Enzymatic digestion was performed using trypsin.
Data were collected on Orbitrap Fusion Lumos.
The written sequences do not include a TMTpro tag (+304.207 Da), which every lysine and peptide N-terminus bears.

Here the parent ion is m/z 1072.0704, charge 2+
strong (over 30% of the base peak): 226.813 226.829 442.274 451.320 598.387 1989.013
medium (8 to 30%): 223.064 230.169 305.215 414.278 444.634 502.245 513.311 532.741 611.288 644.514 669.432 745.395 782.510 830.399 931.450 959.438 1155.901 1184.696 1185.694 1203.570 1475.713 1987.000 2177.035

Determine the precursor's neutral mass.
2142.126 Da = 2 × (m/z − 1.00728).

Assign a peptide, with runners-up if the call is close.
HASDDEPFSALAFK (almost certain)

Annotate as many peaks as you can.
442.274 is b1 | 451.320 is y1 | 598.387 is y2 | 414.278 is a1 | 830.399 is b5 | 669.432 is y3 | 1185.694 is y8+i | 782.510 is y4 | 1184.696 is y8 | 959.438 is b6 | 931.450 is a6 | 305.215 is whole tag | 1203.570 is b8 | 513.311 is b2

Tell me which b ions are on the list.
b1, b2, b5, b6 and b8.

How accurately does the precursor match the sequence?
The expected m/z is 1072.0694, making the error +0.9 ppm.

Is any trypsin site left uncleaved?
None.